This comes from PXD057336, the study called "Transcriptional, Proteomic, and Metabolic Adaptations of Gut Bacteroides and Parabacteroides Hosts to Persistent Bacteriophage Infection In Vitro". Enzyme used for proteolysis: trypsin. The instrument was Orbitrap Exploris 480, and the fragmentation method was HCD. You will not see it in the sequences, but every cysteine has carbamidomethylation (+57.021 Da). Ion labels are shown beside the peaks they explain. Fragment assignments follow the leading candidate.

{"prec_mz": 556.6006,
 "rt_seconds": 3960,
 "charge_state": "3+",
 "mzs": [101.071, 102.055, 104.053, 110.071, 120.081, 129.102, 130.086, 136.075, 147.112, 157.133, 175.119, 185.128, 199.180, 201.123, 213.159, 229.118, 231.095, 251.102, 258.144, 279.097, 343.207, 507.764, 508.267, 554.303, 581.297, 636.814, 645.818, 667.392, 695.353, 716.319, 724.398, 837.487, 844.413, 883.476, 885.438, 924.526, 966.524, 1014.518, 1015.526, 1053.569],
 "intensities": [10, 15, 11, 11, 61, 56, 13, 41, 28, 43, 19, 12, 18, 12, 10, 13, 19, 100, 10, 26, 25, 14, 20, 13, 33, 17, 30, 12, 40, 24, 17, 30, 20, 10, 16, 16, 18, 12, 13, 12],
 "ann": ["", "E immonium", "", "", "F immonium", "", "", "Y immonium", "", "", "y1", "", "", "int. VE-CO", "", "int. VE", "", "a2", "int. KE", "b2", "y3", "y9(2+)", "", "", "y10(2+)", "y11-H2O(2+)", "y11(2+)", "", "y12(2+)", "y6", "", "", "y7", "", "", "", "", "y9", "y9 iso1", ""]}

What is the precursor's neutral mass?
Result 1666.780 Da; calc: (m/z − 1.00728) × 3.

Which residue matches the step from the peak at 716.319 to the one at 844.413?
The gap equals 128.094 and corresponds to lysine (K), which has a residue mass of 128.095.

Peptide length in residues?
It contains 14 residues.

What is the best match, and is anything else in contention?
{"DYVEFGLKEEDAPR": "99%"}